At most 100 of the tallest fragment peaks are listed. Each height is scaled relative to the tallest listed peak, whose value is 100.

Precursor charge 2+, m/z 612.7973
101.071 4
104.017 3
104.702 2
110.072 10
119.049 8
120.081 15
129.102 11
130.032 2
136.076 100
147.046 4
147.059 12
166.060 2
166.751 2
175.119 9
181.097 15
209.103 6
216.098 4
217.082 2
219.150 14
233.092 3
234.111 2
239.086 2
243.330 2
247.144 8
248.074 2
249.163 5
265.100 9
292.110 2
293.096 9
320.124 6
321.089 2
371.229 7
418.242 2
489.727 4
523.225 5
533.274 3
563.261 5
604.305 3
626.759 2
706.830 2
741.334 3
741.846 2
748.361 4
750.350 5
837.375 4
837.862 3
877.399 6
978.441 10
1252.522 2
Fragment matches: y1 at 175.119; y3 at 418.242; y4 at 533.274; y6 at 748.361; y7 at 877.399; y8 at 978.441; y8++ at 489.727; y9++ at 563.261; b2 at 247.144; a2 at 219.150; imm. F at 120.081
Proposed sequence: VFTENTDKDR
ID confidence: 0.99
Close rivals: none in contention
Calculated monoisotopic mass: 1223.5782 Da
Precursor mass error: +1.5 ppm
Intensity explained: 23%
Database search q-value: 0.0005
Protein match: Uncharacterized oxidoreductase YcsN (ycsN, P42972)
Position in protein: 217-226

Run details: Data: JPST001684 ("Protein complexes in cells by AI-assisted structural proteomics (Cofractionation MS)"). Sample species: Bacillus subtilis subsp. subtilis str. 168. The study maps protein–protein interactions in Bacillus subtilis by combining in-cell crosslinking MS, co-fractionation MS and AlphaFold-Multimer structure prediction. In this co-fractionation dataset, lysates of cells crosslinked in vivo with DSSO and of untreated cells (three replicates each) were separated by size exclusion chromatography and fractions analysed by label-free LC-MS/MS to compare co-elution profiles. The sample: strain: 168. Enzyme: trypsin. Mass spectrometer: Q Exactive.